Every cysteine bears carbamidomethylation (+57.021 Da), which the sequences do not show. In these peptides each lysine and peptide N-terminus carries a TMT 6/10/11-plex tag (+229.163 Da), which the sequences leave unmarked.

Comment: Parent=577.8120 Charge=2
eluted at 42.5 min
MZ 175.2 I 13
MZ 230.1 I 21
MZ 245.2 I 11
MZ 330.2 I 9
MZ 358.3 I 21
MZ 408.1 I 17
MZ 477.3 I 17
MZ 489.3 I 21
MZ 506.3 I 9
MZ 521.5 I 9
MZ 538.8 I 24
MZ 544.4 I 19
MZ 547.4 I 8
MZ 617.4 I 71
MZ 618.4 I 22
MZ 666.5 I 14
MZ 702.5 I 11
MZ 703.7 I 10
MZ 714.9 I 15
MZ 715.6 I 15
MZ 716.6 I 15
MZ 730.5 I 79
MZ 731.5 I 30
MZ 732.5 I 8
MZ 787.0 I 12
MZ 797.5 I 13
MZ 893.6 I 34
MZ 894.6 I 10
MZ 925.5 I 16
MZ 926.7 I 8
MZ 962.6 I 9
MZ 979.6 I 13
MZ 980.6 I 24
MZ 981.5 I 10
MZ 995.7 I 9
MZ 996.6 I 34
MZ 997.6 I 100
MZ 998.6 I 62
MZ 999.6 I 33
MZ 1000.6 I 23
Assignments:
b(5)	730.5
b(4)	617.4
b(6)	893.6
b(5) isotope	731.5
b(7)	980.6
b(4) isotope	618.4
b(2)	358.3
b(3)	489.3
y(5)	666.5
y(6)	797.5
y(1)	175.2
a(5)	702.5
y(2)-NH3	245.2
b(6) isotope	894.6
b(7) isotope	981.5
b(7)-H2O	962.6
Match: GAMQLYSR (confidence 0.99)
Modifications: only the fixed ones | Monoisotopic mass: 1153.6117 Da | Intensity explained: 44% | Bonds covered: 6 of 7 | Neutral mass: 1153.609 Da

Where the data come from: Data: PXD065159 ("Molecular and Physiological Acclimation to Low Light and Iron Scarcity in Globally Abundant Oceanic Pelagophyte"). Species: Pelagomonas calceolata. The study examines how the marine pelagophyte Pelagomonas calceolata acclimates to combined iron and light limitation. Cultures grown at high or low light and iron replete, deplete, or iron-resupplied were sampled at day and night for TMT-labelled proteomics, pooled into five TMT 10-plex sets with internal reference channels and fractionated by high-pH chromatography. Sample conditions: strain: CCMP1756; material: cells; medium: Aquil synthetic seawater; mixed conditions: iron replete, deplete and resupply at high and low light, day and night, plus pooled reference; fraction: 3. The digest was prepared with trypsin. Mass spectrometer LTQ Orbitrap Velos, fragmentation CID. Fragment masses are of low resolution, good to about 0.5 m/z.